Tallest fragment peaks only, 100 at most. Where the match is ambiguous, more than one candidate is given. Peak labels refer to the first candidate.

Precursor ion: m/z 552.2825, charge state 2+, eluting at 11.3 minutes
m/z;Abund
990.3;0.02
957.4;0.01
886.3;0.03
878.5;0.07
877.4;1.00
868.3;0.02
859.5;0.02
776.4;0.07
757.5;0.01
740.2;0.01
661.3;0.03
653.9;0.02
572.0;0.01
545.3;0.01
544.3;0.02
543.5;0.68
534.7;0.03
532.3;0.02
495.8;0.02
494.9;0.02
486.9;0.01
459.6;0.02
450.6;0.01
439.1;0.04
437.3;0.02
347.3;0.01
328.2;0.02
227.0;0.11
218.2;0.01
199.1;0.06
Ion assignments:
532.3,y5+
661.3,y6+
776.4,y7+
877.4,y8+
439.1,y8++
227.0,b2+
886.3,b8+
199.1,a2+
543.5,prec-H2O++
878.5,y8+ iso1
Interpretation: IITDENAEAK
Confidence: confident
Calculated monoisotopic mass: 1102.5506 Da; Bond coverage: 5 of 9; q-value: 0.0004; Protein's organism: Eubacterium maltosivorans

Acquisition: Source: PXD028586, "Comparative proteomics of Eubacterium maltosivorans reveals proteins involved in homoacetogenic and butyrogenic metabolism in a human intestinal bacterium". The sample was taken from Eubacterium maltosivorans. Eubacterium maltosivorans, a human intestinal acetogen, was grown on lactate plus acetate, on H2/CO2, or on glucose to find proteins involved in lactate use and in the Wood-Ljungdahl pathway. Cell proteomes from each growth condition (three biological replicates each) were compared. Experimental condition: material: cells; time: late exponential phase. Protease for the digest: trypsin. Peptides were fragmented with CID and the spectra were recorded on LTQ Orbitrap. Fragment m/z values are accurate only to about 0.5.